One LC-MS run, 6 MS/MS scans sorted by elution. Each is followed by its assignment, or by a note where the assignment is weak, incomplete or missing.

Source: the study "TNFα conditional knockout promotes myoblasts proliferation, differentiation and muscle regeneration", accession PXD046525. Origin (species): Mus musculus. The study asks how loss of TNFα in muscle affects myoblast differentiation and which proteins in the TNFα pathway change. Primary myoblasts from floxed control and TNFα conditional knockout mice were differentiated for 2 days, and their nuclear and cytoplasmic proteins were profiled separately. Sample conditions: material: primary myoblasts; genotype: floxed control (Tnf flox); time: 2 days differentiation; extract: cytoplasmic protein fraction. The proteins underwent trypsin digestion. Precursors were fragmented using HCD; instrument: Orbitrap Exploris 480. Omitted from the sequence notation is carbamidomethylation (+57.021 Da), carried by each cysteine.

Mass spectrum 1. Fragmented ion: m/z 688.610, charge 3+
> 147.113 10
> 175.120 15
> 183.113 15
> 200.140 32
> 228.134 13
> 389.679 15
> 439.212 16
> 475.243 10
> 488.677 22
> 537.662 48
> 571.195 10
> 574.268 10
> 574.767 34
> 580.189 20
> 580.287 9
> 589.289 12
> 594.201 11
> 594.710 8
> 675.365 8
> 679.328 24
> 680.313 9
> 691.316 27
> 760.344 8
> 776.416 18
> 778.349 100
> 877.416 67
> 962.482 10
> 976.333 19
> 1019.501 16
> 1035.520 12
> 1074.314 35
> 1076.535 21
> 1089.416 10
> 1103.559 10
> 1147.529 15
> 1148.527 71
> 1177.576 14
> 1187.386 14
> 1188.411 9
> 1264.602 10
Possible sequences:
1) S[Phospho]HSHEDEDGIVSSEYHR: possible
2) SHS[Phospho]HEDEDGIVSSEYHR: unlikely
Ion assignments for the leading candidate: {"175.120": "y1", "475.243": "y3", "691.316": "y5", "778.349": "y6", "389.679": "y6(2+)", "877.416": "y7", "439.212": "y7(2+)", "1074.314": "b9", "537.662": "b9(2+)", "1187.386": "b10", "594.201": "b10(2+)", "760.344": "y6-H2O", "976.333": "b9-H3PO4", "488.677": "b9-H3PO4(2+)", "1089.416": "b10-H3PO4"}

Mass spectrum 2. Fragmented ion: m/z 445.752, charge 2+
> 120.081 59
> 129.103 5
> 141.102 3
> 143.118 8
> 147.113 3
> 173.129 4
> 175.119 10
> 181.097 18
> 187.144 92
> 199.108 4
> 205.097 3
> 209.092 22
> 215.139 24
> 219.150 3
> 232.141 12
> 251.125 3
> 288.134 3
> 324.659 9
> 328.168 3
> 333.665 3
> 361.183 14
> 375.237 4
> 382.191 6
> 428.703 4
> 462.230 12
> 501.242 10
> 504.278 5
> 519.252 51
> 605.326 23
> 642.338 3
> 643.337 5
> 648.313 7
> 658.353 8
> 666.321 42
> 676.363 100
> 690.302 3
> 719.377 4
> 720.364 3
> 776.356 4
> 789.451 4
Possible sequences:
1) TLATETVR: confident
Ion assignments: {"175.119": "y1", "375.237": "y3", "504.278": "y4", "605.326": "y5", "676.363": "y6", "789.451": "y7", "215.139": "b2", "658.353": "y6-H2O", "187.144": "a2"}

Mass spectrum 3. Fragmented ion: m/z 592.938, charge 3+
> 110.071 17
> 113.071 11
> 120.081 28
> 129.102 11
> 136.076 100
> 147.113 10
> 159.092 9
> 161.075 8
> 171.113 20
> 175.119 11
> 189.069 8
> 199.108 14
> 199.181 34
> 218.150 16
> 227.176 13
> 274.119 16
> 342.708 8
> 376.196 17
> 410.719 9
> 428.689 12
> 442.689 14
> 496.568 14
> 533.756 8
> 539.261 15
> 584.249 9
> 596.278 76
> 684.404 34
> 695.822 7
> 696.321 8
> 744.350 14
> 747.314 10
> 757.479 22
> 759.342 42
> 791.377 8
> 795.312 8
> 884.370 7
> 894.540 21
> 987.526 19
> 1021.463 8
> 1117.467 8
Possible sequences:
1) GMTPAEAEMHFLEN[Deamidated]AK: likely
Ion assignments: {"147.113": "y1", "218.150": "y2", "695.822": "y12(2+)", "744.350": "y13(2+)", "496.568": "y13(3+)", "189.069": "b2", "129.102": "y1-H2O", "161.075": "a2", "110.071": "imm H", "120.081": "imm F", "696.321": "y12(2+) isotope"}

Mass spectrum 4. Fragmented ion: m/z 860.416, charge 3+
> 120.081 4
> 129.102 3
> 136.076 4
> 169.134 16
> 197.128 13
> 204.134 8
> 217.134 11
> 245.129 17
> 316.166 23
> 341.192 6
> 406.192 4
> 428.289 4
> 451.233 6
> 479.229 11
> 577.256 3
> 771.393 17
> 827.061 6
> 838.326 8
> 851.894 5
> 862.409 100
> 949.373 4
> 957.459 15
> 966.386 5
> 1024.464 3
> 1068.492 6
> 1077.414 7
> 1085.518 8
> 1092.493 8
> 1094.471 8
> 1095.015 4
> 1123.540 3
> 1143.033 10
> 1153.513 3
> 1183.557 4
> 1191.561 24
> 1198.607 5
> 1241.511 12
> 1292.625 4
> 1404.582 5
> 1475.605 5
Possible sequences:
1) VPPPPQSMSMAEQLQGEPWFHGK with an M+1 precursor: probable
Ion assignments: {"204.134": "y2", "341.192": "y3", "771.393": "y6", "957.459": "y8", "479.229": "y8(2+)", "1085.518": "y9", "1198.607": "y10", "1143.033": "y20(2+)", "1191.561": "y21(2+)", "827.061": "y22(3+)", "197.128": "b2", "1123.540": "b11", "129.102": "y1-H2O", "1068.492": "y9-NH3", "169.134": "a2", "120.081": "imm F"}

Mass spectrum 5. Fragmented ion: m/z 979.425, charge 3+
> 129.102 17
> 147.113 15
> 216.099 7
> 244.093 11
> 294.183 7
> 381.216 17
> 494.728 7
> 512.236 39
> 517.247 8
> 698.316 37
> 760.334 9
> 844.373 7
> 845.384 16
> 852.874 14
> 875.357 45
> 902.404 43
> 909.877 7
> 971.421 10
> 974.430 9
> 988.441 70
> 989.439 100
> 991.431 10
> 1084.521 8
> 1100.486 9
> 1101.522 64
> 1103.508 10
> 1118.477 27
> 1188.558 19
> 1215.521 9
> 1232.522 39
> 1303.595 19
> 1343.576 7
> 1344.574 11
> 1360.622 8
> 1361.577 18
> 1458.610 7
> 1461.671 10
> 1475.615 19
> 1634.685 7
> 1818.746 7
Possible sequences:
1) KADMANEDLLSDGTNENESGFW[Oxidation]DSFK: unlikely
Ion assignments: {"147.113": "y1", "294.183": "y2", "381.216": "y3", "698.316": "y5", "845.384": "y6", "902.404": "y7", "989.439": "y8", "1118.477": "y9", "1232.522": "y10", "1361.577": "y11", "1475.615": "y12", "517.247": "b5", "760.334": "b7", "875.357": "b8", "988.441": "b9", "494.728": "b9(2+)", "1101.522": "b10", "1188.558": "b11", "1303.595": "b12", "1360.622": "b13", "1461.671": "b14", "852.874": "b16(2+)", "909.877": "b17(2+)", "974.430": "b18(2+)", "129.102": "y1-H2O", "1100.486": "y9-H2O", "1458.610": "y12-NH3", "971.421": "b9-NH3", "1343.576": "b13-NH3", "844.373": "b16-NH3(2+)", "216.099": "int. TN", "244.093": "int. NE", "1344.574": "b13-NH3 isotope"}

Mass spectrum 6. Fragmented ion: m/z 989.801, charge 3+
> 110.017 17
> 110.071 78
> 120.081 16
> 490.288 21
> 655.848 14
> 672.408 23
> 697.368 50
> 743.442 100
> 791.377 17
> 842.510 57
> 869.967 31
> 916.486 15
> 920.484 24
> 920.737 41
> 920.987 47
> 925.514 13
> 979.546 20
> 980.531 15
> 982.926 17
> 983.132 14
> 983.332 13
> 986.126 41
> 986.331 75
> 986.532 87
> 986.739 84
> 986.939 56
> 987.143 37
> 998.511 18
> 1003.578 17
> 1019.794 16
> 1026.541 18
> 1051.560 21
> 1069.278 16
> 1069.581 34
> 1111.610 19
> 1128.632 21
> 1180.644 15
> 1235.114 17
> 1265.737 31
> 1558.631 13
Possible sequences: not identified